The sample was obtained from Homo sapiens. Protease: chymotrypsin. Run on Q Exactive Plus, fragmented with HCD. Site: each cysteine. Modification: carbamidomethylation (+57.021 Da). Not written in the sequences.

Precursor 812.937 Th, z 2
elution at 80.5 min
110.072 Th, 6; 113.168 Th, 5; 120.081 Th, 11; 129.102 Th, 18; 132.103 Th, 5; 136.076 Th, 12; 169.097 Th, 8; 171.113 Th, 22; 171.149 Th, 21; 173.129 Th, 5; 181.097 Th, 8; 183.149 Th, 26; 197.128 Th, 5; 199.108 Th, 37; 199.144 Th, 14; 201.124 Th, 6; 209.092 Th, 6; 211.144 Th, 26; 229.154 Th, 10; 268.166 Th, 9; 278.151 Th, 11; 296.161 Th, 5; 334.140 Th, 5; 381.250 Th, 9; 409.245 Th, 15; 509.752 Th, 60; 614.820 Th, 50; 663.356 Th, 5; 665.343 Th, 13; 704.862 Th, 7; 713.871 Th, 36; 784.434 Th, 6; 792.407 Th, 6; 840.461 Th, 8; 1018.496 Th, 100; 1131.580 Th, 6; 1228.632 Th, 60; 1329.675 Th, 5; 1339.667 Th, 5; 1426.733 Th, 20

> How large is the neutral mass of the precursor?
(m/z − 1.00728) × 2 = 1623.859 Da.

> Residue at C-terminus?
F, that is, phenylalanine.

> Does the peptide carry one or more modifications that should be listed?
No, none to report.

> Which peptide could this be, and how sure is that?
VVPTPLPEENVQRF, probability 0.99

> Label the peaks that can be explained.
- y8, 1018.496
- y8²⁺, 509.752
- y10, 1228.632
- y10²⁺, 614.820
- int. PT, 199.108
- y12²⁺, 713.871
- int. PL-CO, 183.149
- int. PL, 211.144
- int. PT-CO, 171.113
- a2, 171.149
- y12, 1426.733
- int. PTPL, 409.245
- b2, 199.144
- y11²⁺, 665.343
- F immonium, 120.081
- int. PTP-H2O, 278.151
- int. PT-H2O, 181.097
- y12-H2O²⁺, 704.862
- y9, 1131.580
- y6, 792.407
- int. PTP, 296.161
- y11, 1329.675
- y5, 663.356
- int. VP, 197.128

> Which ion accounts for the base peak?
That's y8 at m/z 1018.496, in other words the last 8 residues (PEENVQRF), charge 1+.

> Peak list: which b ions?
b2.

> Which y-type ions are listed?
y5, y6, y8, y9, y10, y11 and y12.

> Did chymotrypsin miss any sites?
The peptide contains none.